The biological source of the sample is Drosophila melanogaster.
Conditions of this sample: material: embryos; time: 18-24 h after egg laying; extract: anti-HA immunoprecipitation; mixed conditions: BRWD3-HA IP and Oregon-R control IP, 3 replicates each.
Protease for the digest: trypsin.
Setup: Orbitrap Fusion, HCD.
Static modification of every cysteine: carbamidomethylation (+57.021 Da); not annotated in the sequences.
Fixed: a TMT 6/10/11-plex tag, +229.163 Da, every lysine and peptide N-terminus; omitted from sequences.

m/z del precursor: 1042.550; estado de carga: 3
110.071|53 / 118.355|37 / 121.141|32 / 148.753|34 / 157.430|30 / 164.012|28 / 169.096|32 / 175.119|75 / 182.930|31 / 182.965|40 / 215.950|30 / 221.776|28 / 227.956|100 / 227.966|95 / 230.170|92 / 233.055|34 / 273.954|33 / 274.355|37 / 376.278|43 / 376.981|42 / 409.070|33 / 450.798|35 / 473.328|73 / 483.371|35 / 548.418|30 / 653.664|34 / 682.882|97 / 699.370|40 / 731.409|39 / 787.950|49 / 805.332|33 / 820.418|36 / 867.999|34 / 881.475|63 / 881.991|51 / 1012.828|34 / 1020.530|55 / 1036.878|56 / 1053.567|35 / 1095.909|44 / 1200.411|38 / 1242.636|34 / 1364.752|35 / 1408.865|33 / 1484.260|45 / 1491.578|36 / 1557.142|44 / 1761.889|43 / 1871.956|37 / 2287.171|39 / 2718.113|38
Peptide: QQQQRPQLQPLTSVEDTVISQTSER
Posterior probability: 90%
Competing matches: none found
Monoisotopic mass: 3124.6316 Da
Share of listed intensity explained: 32%
Backbone bonds with an ion: 7 of 24
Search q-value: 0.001
Species: Drosophila melanogaster
Precursor neutral mass: 3124.628 Da
Residues whose order the peaks leave open: Q1-Q9, T12-S13, V14-D16, T17-V18, I19-E24
Explained peaks:
mz,ion
175.12,y1
820.42,y7
1020.53,y9
1761.89,y16
1364.75,b9
682.88,b9^2+
731.41,b10^2+
787.95,b11^2+
881.99,b13^2+
1053.57,b16^2+
881.48,b5-NH3
1036.88,parent-NH3^3+
230.17,cleaved tag